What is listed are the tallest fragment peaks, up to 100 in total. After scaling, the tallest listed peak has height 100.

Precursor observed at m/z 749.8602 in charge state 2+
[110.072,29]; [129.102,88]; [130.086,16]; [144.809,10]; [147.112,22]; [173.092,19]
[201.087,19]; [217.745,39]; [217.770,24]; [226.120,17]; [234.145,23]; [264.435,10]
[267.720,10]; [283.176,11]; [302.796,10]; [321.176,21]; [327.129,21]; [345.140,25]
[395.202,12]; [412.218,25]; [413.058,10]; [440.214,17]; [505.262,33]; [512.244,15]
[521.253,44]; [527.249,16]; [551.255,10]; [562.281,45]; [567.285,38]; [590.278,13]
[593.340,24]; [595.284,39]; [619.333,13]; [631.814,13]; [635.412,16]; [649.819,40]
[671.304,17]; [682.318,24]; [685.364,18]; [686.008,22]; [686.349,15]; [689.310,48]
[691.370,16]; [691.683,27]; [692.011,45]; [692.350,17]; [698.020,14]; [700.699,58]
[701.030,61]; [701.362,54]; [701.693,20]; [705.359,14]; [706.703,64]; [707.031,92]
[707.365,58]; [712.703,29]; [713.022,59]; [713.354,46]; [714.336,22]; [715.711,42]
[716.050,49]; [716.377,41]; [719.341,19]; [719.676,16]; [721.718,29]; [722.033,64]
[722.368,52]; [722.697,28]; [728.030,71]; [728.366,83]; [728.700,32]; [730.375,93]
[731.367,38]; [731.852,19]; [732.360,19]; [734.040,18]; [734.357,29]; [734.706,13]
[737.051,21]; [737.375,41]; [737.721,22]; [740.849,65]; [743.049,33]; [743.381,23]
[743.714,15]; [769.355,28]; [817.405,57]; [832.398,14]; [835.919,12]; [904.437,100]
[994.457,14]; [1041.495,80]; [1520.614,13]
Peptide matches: {"AEGSLHSSPAGPSSSK": 0.99}
Chemical formula: C61H99N19O25 | Mass error: -0.1 ppm | Share of listed intensity explained: 37% | Cleavages seen: 12 of 15 | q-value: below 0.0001
Fragment matches: H immonium (110.072) | y_1-H2O (129.102) | y_1-NH3 (130.086) | y_1 (147.112) | a_2 (173.092) | b_2 (201.087) | int PAG (226.120) | y_2 (234.145) | y_3 (321.176) | b_4-H2O (327.129) | b_4 (345.140) | int GSLH (395.202) | b_5-H2O (440.214) | y_5 (505.262) | y_11-H2O 2+ (512.244) | y_11 2+ (521.253) | y_6 (562.281) | a_6 (567.285) | b_6 (595.284) | y_14 2+ (649.819) | b_7 (682.318) | y_8-NH3 (713.354) | y_15 2+ (714.336) | y_8 (730.375) | p-H2O 2+ (740.849) | b_8 (769.355) | y_9 (817.405) | y_10 (904.437) | b_11 (994.457) | y_11 (1041.495)

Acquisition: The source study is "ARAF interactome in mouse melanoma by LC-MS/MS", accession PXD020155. Species: Mus musculus. Sample details: strain: NRAS-mutated mouse melanoma cells; material: cultured melanoma cells; medium: HAM F-12 with 10% fetal bovine serum; extract: anti-ARAF immunoprecipitation, on-bead tryptic digest. enzyme=trypsin. MS instrument: Q Exactive HF-X | fragmentation: HCD.